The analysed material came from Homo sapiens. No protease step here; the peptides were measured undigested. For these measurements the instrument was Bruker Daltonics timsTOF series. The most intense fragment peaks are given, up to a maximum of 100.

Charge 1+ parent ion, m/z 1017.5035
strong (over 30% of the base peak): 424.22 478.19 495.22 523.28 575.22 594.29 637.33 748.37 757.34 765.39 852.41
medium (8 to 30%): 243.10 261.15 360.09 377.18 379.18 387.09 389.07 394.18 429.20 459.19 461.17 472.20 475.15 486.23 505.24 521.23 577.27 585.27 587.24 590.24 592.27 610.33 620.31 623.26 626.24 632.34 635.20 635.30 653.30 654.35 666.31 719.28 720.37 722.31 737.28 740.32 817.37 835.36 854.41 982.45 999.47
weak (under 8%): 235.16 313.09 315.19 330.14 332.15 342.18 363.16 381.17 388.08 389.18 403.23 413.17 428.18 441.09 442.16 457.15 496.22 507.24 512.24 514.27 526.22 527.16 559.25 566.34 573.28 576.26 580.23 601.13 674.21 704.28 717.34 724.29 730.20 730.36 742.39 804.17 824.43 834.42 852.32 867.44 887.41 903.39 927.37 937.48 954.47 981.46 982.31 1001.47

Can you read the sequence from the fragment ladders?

The neutral mass calculated from the precursor m/z 1017.5035 and charge 1+ is 1016.496 Da.

y ions, from the C-terminus, starting at water plus a proton (19.018):
y(n) 381.17: +362.15 = an unresolved gap
y(n) 495.22: +114.05 = N
y(n) 594.29: +99.07 = V
y(n) 757.34: +163.05 = Y
Last y ion to whole peptide (MH+): 260.16 = perhaps F + L/I (order unknown)

The b ions, taken from the N-terminus, build up from a proton (1.007):
b2 261.15: +260.14 = perhaps F + L/I (order unknown)
b3 424.22: +163.07 = Y
b4 523.28: +99.06 = V
b5 637.33: +114.05 = N
b6 765.39: +128.06 = Q
b7 852.41: +87.02 = S
Gap from the last b ion to MH+ - H2O: 147.08 = F

That gives <260.14>YVNQSF; these steps do not settle the rest.

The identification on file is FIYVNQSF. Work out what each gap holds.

260.14: FI, 260.152 by calculation
Total: 1016.497 Da calculated, 1016.496 Da from the precursor.

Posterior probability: 0.99
Fragment matches:
424.22  b3
495.22  y4
765.39  b6
523.28  b4
637.33  b5
757.34  y6
594.29  y5
852.41  b7
748.37  b6-NH3
478.19  y4-NH3
999.47  parent-H2O
505.24  int(YVNQ)
377.18  int(YVN)
429.20  int(VNQS)
577.27  y5-NH3
243.10  int(NQ)
261.15  b2
740.32  y6-NH3
620.31  b5-NH3
342.18  int(VNQ)
496.22  y4 iso1
824.43  a7
330.14  int(NQS)
834.42  b7-H2O
576.26  y5-H2O
363.16  y3-H2O
381.17  y3